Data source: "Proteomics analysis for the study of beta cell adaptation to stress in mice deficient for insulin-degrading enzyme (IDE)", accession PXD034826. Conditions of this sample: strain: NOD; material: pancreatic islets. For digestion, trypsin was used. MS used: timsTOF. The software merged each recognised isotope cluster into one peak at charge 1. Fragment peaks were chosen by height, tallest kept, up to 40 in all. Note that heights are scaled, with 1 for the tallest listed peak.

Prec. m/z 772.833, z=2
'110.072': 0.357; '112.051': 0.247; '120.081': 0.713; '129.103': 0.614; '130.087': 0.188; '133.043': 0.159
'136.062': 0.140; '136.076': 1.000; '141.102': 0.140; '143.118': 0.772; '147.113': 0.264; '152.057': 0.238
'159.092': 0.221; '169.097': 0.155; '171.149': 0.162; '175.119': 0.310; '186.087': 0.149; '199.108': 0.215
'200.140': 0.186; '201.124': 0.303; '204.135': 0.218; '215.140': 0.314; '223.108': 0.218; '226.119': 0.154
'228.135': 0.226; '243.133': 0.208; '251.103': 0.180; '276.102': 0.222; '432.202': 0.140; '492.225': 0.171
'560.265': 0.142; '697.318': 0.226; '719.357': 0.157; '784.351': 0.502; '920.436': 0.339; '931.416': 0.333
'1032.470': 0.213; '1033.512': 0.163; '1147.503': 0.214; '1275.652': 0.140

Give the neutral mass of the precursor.
(m/z − 1.00728) × 2 = 1543.651 Da.

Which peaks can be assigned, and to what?
276.102 is y2 +PC[Carbamidomethyl], 432.202 is y3 +R, 560.265 is y4 +Q, 697.318 is y5 +H, 784.351 is y6 +S, 931.416 is y7 +F, 1032.470 is y8 +T, 1147.503 is y9 +D, 251.103 is b2 +YS, 223.108 is a2, 110.072 is imm. H, 120.081 is imm. F, 133.043 is imm. C(cam), 136.076 is imm. Y

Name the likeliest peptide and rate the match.
YSFDTFSHQRPC[Carbamidomethyl] - 99%

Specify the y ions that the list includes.
y2, y3, y4, y5, y6, y7, y8 and y9.

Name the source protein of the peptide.
Aldehyde dehydrogenase family 3 member A2 (Aldh3a2, P47740), residues 414 to 425 (shared; other genes: 1).